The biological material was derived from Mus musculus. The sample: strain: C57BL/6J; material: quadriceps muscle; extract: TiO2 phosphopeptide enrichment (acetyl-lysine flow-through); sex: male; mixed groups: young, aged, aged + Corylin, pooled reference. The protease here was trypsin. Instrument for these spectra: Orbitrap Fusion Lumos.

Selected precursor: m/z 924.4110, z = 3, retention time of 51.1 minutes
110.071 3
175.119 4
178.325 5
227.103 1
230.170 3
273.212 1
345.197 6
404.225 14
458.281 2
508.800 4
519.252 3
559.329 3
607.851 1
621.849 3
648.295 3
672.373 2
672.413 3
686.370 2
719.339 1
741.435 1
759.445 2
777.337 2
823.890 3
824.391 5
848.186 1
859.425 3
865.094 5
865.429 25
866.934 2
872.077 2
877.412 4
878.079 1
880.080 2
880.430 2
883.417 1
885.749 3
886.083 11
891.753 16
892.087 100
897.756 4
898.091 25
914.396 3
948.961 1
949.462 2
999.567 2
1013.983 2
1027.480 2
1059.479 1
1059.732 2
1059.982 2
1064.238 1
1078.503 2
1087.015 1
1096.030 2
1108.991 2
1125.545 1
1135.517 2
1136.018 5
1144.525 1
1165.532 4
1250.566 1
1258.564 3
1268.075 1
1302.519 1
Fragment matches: 175.12 = y1 | 404.23 = y3 | 519.25 = y4 | 648.30 = y5 | 777.34 = y6 | 914.40 = y7 | 1027.48 = y8 | 345.20 = b1 | 458.28 = b2 | 559.33 = b3 | 672.41 = b4 | 759.45 = b5 | 508.80 = b7²⁺ | 621.85 = b9²⁺ | 686.37 = b10²⁺ | 1302.52 = y11-H3PO4 | 741.44 = b5-H2O | 999.57 = b7-NH3 | 823.89 = b13-H3PO4²⁺ | 880.43 = b14-H3PO4²⁺ | 948.96 = b15-H3PO4²⁺ | 1135.52 = b18-H3PO4²⁺ | 891.75 = prec-H3PO4³⁺ | 110.07 = imm(H) | 230.17 = tag ion | 824.39 = b13-H3PO4²⁺ iso1 | 949.46 = b15-H3PO4²⁺ iso1 | 1136.02 = b18-H3PO4²⁺ iso1
Best hit: [+229.1629]-DLTLSTRPEEGC[+45.9877]S[+79.9663]LHEEDTQR
Estimated probability: 99%
Mods: a TMT 6/10/11-plex tag on the N-terminus, methylthio (MMTS) blocking on C12 and phosphorylation on S13
Chemical formula: C106[13C]4H181N31[15N]O45PS2
Calculated monoisotopic mass: 2770.2142 Da
Bond coverage: 15 of 20
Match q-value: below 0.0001
Observed mass: 2770.211 Da